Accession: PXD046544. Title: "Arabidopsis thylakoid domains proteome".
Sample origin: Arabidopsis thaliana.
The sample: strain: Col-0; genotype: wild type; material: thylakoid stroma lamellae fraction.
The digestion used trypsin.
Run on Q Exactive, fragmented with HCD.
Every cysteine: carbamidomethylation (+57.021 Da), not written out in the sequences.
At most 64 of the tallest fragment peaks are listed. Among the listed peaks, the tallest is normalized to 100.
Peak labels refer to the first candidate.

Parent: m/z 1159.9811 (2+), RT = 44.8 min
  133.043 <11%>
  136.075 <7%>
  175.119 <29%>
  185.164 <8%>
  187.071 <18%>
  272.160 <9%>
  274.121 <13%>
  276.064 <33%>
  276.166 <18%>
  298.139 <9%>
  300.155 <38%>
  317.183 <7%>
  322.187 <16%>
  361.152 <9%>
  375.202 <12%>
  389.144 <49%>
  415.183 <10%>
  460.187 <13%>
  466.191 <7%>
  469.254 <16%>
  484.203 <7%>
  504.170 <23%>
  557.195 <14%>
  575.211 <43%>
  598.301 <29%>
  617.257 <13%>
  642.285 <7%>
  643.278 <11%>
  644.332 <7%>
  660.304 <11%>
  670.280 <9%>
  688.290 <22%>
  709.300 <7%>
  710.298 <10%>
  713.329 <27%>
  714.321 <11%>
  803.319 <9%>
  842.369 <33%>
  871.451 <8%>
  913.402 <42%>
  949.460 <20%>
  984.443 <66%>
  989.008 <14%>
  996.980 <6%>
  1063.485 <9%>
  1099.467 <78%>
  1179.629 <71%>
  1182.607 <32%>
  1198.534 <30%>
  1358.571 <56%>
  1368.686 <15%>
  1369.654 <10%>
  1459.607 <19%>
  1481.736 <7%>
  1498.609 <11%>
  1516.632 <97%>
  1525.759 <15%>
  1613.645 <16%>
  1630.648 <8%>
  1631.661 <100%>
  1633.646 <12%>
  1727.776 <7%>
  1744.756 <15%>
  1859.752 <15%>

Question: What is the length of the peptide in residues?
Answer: Number of residues: 20.

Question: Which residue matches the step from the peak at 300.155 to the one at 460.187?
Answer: The gap amounts to 160.032; the matching residue is cysteine (C) with carbamidomethylation at residue mass 160.031.

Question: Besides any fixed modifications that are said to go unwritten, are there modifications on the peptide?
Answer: Yes, record deamidation on N7.

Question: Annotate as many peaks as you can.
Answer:
175.119,y1 +R
322.187,y2 +F
469.254,y3 +F
598.301,y4 +E
713.329,y5 +D
842.369,y6 +E
913.402,y7 +A
984.443,y8 +A
1099.467,y9 +D
1198.534,y10 +V
1358.571,y11 +C
1459.607,y12 +T
1516.632,y13 +G
1631.661,y14 +N(+0.98)
1744.756,y15 +I
1859.752,y16 +D
187.071,b2 +GE
300.155,b3 +I
460.187,b4 +C
575.211,b5 +D
688.290,b6 +I
803.319,b7 +N(+0.98)
1498.609,y13-H2O
1613.645,y14-H2O
557.195,b5-H2O
670.280,b6-H2O
272.160,a3
660.304,a6
274.121,int. IC
276.064,int. CD
361.152,int. TCV
133.043,C(cam) immonium

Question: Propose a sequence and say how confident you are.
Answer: GEICDIN(+0.98)GTCVDAAEDEFFR
Probability: 99%

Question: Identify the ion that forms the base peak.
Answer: That's y14 at m/z 1631.661, in other words the last 14 residues (NGTCVDAAEDEFFR), charge 1+.